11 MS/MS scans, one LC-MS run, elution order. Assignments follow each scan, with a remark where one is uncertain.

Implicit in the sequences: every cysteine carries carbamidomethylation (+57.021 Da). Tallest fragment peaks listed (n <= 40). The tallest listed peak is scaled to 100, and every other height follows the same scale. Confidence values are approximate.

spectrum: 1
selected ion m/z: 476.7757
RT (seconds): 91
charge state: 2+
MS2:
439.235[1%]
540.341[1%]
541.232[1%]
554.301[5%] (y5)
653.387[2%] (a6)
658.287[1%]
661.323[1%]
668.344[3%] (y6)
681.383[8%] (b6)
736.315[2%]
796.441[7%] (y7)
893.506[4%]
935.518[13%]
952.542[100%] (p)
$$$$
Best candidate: RKNPANPR
Reliability: highly likely, 90%
Other contenders: -
Mods: none
Formula: C39H69N17O11
Theoretical neutral mass: 951.5362 Da
Share of listed intensity explained: 83%
Backbone bonds with an ion: 4 of 7
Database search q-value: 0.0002
Protein match: Solute carrier family 12 member 5 (Slc12a5, Q91V14)
Residues: 966-973
Observed mass: 951.537 Da

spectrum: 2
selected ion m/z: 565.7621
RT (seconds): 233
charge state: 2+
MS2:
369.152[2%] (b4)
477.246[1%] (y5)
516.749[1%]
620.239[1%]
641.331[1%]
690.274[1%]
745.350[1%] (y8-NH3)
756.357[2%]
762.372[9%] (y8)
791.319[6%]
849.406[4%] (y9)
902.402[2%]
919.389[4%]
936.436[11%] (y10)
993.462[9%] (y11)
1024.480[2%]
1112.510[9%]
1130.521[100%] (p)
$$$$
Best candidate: HGSSPSTGASSR
Reliability: highly likely, 90%
Other contenders: -
Mods: none
Formula: C43H71N17O19
Theoretical neutral mass: 1129.5112 Da
Share of listed intensity explained: 82%
Backbone bonds with an ion: 5 of 11
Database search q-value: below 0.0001
Protein match: F-box only protein 41 (Fbxo41, Q6NS60)
Residues: 393-404
Observed mass: 1129.510 Da

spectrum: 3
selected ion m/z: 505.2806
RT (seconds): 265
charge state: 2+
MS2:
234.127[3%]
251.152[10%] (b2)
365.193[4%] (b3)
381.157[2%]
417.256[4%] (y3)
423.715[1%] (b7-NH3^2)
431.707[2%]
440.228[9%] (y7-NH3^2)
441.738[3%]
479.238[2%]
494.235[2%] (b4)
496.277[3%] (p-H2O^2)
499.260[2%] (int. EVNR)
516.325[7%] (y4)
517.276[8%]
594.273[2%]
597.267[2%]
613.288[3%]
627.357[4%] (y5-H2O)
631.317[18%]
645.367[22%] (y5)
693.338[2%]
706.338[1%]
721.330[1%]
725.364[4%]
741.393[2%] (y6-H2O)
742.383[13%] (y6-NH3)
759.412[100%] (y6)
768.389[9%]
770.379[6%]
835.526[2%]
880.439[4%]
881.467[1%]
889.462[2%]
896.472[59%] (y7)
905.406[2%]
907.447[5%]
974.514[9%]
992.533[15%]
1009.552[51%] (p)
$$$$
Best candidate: LHNEVNRK
Reliability: almost certain, 99%
Other contenders: -
Mods: none
Formula: C42H72N16O13
Theoretical neutral mass: 1008.5465 Da
Share of listed intensity explained: 73%
Backbone bonds with an ion: 5 of 7
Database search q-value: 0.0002
Protein match: FAD-linked sulfhydryl oxidase ALR (Gfer, P56213)
Residues: 166-173
Observed mass: 1008.547 Da

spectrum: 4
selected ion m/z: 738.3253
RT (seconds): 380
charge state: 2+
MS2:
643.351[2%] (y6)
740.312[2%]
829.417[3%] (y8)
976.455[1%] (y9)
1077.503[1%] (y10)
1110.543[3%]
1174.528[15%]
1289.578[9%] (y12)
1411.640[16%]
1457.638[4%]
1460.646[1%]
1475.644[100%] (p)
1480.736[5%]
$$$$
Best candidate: ADDPTM(+15.99)GEGPDKAR
Reliability: highly likely, 90%
Other contenders: -
Mods: oxidation on M6
Formula: C58H94N18O25S
Theoretical neutral mass: 1474.6358 Da
Share of listed intensity explained: 72%
Backbone bonds with an ion: 5 of 13
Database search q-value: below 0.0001
Protein match: Syntaxin-binding protein 1 (Stxbp1, O08599)
Residues: 214-227
Observed mass: 1474.636 Da

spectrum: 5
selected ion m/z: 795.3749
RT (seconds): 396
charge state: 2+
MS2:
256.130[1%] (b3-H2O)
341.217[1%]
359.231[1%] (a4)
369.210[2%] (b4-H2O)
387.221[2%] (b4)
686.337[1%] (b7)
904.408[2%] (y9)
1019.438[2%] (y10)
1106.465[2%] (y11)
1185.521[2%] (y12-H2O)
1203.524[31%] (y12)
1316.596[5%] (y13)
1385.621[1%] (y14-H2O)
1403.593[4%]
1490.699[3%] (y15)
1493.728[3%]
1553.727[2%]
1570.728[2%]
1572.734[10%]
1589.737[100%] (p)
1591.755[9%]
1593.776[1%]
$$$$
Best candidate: VSSLPSDSSSGTNHSK
Reliability: highly likely, 90%
Other contenders: -
Mods: none
Formula: C63H104N20O28
Theoretical neutral mass: 1588.7329 Da
Share of listed intensity explained: 83%
Backbone bonds with an ion: 6 of 15
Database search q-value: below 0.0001
Protein match: Cyclin-dependent kinase-like 5 (Cdkl5, Q3UTQ8)
Residues: 736-751
Observed mass: 1588.735 Da

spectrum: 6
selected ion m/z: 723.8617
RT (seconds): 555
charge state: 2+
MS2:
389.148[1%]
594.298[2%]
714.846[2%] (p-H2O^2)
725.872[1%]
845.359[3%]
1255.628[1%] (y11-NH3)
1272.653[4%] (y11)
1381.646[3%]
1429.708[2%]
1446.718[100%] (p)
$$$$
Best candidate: SSPSEVSLEAERR
Reliability: about even, 60%
Other contenders: something else [about even, 40%]
Observed mass: 1445.709 Da

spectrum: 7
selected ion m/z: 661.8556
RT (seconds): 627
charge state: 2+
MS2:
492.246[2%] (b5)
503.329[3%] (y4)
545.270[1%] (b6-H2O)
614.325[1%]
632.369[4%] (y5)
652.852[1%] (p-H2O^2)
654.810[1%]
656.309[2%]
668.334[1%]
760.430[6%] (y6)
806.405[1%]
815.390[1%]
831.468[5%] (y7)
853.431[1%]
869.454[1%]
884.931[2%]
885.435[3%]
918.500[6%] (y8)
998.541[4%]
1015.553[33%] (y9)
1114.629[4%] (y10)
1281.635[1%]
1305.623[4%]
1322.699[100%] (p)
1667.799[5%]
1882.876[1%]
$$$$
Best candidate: (-17.03)-QPVPSAQETVRK
Reliability: almost certain, 99%
Other contenders: -
Mods: cyclisation to pyroglutamate on the N-terminus
Formula: C57H95N17O19
Theoretical neutral mass: 1321.6990 Da
Share of listed intensity explained: 84%
Backbone bonds with an ion: 7 of 11
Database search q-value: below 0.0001
Protein match: Palmitoyl thioesterase CPT1C (Cpt1c, Q8BGD5)
Residues: 174-185
Observed mass: 1321.697 Da

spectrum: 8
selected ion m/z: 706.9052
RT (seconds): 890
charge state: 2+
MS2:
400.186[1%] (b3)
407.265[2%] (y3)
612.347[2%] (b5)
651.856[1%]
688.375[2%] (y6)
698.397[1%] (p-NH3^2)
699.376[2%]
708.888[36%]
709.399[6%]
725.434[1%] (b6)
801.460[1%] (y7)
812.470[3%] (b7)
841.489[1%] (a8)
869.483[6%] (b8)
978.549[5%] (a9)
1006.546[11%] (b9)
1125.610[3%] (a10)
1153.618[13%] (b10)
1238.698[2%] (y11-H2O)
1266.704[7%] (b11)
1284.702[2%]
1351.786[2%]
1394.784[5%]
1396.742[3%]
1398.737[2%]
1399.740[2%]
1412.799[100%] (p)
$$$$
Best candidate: RQDIVLSGHFIK
Reliability: almost certain, 99%
Other contenders: -
Mods: none
Formula: C64H105N19O17
Theoretical neutral mass: 1411.7936 Da
Share of listed intensity explained: 73%
Backbone bonds with an ion: 8 of 11
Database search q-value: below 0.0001
Protein match: Kinesin-like protein KIF1A (Kif1a, P33173)
Residues: 526-537
Observed mass: 1411.796 Da

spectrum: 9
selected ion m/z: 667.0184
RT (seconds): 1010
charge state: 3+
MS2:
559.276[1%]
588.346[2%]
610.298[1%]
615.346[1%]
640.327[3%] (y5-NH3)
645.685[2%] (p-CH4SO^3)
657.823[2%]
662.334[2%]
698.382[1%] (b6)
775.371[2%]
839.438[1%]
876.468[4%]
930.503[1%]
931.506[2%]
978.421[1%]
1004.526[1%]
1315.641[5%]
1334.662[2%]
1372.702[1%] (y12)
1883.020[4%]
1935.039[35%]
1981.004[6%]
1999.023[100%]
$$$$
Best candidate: REVLEALGEVM(+15.99)VNRPRD
Reliability: about even, 60%
Other contenders: something else [about even, 40%]
Observed mass: 1998.033 Da

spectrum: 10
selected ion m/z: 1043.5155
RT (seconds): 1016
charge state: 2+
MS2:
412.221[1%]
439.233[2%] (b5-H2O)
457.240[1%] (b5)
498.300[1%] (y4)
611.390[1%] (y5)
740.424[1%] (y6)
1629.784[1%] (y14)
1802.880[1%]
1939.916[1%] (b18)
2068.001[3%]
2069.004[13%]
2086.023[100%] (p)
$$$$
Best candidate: LGNTAGTENNSTWELIHTK
Reliability: highly likely, 90%
Other contenders: -
Mods: none
Formula: C89H140N26O32
Theoretical neutral mass: 2085.0127 Da
Share of listed intensity explained: 86%
Backbone bonds with an ion: 5 of 18
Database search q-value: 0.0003
Protein match: Rho guanine nucleotide exchange factor TIAM2 (Tiam2, Q6ZPF3)
Residues: 1425-1443
Observed mass: 2085.016 Da

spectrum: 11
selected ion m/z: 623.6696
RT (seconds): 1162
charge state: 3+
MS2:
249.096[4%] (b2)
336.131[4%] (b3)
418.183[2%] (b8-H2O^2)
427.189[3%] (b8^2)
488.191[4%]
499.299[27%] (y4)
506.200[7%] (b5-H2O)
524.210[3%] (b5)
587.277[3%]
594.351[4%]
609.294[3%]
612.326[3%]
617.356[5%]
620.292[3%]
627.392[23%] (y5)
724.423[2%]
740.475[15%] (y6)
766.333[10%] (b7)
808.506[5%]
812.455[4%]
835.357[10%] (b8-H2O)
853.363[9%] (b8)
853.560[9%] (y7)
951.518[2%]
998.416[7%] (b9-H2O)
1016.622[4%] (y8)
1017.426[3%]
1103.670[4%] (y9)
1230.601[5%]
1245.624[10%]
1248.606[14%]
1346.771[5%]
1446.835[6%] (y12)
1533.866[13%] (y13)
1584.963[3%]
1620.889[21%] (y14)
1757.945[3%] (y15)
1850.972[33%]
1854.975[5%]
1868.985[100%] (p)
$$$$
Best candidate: (-17.03)-QHSSTLESYLIKPVQR
Reliability: almost certain, 99%
Other contenders: -
Mods: cyclisation to pyroglutamate on the N-terminus
Formula: C83H133N23O26
Theoretical neutral mass: 1867.9792 Da
Share of listed intensity explained: 71%
Backbone bonds with an ion: 11 of 15
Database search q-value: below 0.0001
Protein match: Rho guanine nucleotide exchange factor TIAM2 (Tiam2, Q6ZPF3)
Residues: 1257-1272
Observed mass: 1867.987 Da

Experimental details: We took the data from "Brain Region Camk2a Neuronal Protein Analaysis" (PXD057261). Taxonomy: Mus musculus. enzyme=trypsin. MS used: timsTOF Pro.